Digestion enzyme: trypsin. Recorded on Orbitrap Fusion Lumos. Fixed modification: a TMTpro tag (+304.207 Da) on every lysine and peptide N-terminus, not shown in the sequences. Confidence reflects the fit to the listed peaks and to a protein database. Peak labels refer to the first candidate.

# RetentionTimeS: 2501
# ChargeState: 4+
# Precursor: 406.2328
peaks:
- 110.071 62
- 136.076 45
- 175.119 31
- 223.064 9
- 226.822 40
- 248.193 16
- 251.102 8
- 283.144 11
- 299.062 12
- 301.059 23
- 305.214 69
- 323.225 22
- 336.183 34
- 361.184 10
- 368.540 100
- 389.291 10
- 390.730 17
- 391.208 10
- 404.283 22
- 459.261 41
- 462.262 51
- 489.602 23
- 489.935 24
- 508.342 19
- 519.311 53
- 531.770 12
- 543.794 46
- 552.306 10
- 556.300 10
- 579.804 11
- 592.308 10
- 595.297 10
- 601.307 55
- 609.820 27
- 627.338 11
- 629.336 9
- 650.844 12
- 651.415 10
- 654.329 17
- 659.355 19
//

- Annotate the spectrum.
  175.119 [y1] | 361.184 [y3] | 336.183 [y6^2] | 552.306 [y9^2] | 368.540 [y9^3] | 609.820 [y10^2] | 404.283 [b1] | 519.311 [b2] | 556.300 [y5-18] | 654.329 [y6-17] | 462.262 [y8-17^2] | 543.794 [y9-17^2] | 601.307 [y10-17^2] | 136.076 [Y immonium] | 305.214 [intact tag]

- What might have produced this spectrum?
  VDYLRPGRGER
ID confidence: high